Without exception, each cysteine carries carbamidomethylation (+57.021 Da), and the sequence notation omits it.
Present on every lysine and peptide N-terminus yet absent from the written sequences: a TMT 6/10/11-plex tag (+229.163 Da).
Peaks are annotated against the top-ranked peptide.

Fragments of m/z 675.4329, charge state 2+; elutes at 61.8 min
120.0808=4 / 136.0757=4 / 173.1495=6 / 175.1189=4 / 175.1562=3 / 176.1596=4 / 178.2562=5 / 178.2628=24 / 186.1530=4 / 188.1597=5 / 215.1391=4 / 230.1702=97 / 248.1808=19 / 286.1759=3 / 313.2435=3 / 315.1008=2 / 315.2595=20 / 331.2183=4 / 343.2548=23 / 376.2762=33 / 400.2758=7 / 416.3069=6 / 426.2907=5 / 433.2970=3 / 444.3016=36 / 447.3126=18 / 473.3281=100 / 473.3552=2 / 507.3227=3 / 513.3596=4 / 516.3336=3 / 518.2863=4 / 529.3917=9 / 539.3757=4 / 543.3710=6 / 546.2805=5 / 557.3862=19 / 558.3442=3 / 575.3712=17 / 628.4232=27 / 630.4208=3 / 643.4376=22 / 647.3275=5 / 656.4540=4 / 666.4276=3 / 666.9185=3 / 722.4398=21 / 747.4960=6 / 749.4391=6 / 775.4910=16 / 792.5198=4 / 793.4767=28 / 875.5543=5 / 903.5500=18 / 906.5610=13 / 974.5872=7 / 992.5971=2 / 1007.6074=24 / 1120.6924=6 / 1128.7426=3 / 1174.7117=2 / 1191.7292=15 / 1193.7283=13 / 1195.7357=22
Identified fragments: 376.2762: y1+ +K, 447.3126: y2+ +A, 575.3712: y3+ +Q, 722.4398: y4+ +F, 793.4767: y5+ +A, 906.5610: y6+ +I, 1007.6074: y7+ +T, 343.2548: b1+ +L, 444.3016: b2+ +T, 557.3862: b3+ +I, 628.4232: b4+ +A, 775.4910: b5+ +F, 903.5500: b6+ +Q, 974.5872: b7+ +A, 558.3442: y3-NH3+, 426.2907: b2-H2O+, 539.3757: b3-H2O+, 315.2595: a1+, 416.3069: a2+, 529.3917: a3+, 747.4960: a5+, 875.5543: a6+, 666.4276: precursor-H2O++, 666.9185: precursor-NH3++, 215.1391: int. TI, 286.1759: int. TIA, 120.0808: F immonium, 230.1702: cleaved tag
Peptide matches:
  LTIAFQAK, 99%
Chemical formula: C58[13C]8H110N12[15N]2O15 | Monoisotopic mass: 1348.8484 Da | Explained intensity: 59% | Bond coverage: 7 of 7 | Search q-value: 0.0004

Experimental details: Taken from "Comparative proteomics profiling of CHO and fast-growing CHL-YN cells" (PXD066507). Organism of origin: Cricetulus griseus. Recorded for this sample: tmt channels: CHO-K1-IgG cells, CHL-YN-IgG cells, lung tissue (triplicates); fraction: 23. Cleaved with trypsin. Instrument = Orbitrap Fusion Lumos; fragmentation = HCD.